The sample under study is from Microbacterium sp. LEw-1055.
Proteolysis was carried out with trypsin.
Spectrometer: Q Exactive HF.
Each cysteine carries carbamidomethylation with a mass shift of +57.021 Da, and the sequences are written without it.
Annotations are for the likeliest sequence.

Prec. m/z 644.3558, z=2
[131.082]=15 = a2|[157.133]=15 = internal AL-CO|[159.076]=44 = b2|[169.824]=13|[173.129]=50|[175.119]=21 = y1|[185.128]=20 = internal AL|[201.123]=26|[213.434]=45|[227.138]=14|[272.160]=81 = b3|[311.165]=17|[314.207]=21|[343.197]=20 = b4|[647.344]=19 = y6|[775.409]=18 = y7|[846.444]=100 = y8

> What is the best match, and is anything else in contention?
SALAVAQSSQVAR (confident, 99%)